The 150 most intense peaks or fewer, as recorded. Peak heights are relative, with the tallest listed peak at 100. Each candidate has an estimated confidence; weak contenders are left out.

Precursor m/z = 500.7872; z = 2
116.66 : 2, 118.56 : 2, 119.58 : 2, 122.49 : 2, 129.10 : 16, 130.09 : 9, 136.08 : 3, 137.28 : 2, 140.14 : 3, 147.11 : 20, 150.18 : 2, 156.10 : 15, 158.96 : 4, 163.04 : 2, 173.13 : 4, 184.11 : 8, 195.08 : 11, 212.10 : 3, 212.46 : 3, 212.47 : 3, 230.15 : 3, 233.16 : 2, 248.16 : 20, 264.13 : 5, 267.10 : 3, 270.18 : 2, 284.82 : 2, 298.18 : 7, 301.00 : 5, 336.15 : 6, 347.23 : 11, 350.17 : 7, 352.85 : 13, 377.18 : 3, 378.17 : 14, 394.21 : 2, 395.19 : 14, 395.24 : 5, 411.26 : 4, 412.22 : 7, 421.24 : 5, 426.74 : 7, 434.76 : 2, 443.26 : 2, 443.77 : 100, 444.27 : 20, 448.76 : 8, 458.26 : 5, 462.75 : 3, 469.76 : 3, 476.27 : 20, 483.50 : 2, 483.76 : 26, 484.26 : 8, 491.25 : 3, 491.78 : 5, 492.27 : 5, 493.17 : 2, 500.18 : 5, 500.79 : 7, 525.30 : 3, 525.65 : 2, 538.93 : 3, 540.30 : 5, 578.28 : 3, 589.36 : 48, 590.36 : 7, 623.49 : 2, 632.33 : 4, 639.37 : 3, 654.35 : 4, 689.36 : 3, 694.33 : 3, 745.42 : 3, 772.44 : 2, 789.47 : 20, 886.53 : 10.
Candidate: NPK(+72.02)IEVTK
Reliability: good
PTMs: lactylation on K3; Chemical formula: C44H77N11O15; Precursor mass error: -0.2 ppm; Source protein: N-acyl-aliphatic-L-amino acid amidohydrolase (LOC113214887, A0A6J1TEN9); Order taken from the database: none
Explained peaks: 443.77 y7++, 589.36 y5, 444.27 y7++ iso1, 147.11 y1, 248.16 y2, 476.27 y4, 789.47 y6, 129.10 y1-H2O, 395.19 b3-NH3, 347.23 y3, 195.08 b2-NH3, 886.53 y7, 130.09 y1-NH3, 184.11 a2, 412.22 b3, 298.18 internal-PK(+72.02), 590.36 y5 iso1, 500.79 p++, 492.27 p-NH3++, 491.78 p-H2O++, 540.30 internal-PK(+72.02)IE, 395.24 y6++, 458.26 y4-H2O, 411.26 internal-PK(+72.02)I, 654.35 b5, 230.15 y2-H2O, 639.37 internal-PK(+72.02)IEV, 212.10 b2, 525.30 b4, 270.18 internal-PK(+72.02)-CO, 394.21 b3-H2O, 434.76 y7-H2O++

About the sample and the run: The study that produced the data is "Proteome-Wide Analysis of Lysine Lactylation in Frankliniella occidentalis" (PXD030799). Taxonomy: Frankliniella sp. BIOUG14947-G11. Sample conditions: material: whole insect; extract: anti-lactyllysine immunoaffinity enrichment. Protease: trypsin. The fragmentation method was HCD, and the measurements were made on Q Exactive HF.